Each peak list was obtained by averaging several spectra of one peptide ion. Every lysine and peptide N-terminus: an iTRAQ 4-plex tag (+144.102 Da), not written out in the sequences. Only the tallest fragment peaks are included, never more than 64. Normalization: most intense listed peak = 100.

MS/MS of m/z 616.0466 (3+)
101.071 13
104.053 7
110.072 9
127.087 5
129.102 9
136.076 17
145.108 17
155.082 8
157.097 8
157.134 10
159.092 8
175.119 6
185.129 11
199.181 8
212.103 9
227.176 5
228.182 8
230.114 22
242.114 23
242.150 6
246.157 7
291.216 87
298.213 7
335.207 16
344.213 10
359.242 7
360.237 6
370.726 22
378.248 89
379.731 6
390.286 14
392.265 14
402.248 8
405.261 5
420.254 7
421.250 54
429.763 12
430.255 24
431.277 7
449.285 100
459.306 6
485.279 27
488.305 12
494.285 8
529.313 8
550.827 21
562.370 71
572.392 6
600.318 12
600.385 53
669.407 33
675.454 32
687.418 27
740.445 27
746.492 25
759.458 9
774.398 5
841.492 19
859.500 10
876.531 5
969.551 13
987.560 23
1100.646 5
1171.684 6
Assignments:
y1 +K: 291.216
y2 +S: 378.248
y3 +A: 449.285
y4 +L: 562.370
y5 +I: 675.454
y6 +A: 746.492
b1 +T: 246.157
b2 +I: 359.242
b5 +GAL: 600.385
b6 +S: 687.418
b8 +AT: 859.500
b9 +Q: 987.560
b10 +L: 1100.646
b11 +A: 1171.684
y2-H2O: 360.237
y3-H2O: 431.277
b6-H2O: 669.407
b7-H2O: 740.445
b8-H2O: 841.492
b9-H2O: 969.551
a5: 572.392
int AL-CO: 157.134
int AL: 185.129
int IL-CO: 199.181
int TQ-H2O: 212.103
int IL: 227.176
int TQ: 230.114
int QL: 242.150
int LAI: 298.213
Q immonium: 101.071
intact tag: 145.108
Sequence: TIGALSATQLAILASK
Confidence: 0.99
PTMs: only the fixed ones
Chemical formula: C77[13C]6H148N20[15N]2O24
Theoretical neutral mass: 1845.1179 Da
Matched intensity: 65%

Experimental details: The analysed material came from Plasmodium falciparum. The data were collected using HCD fragmentation.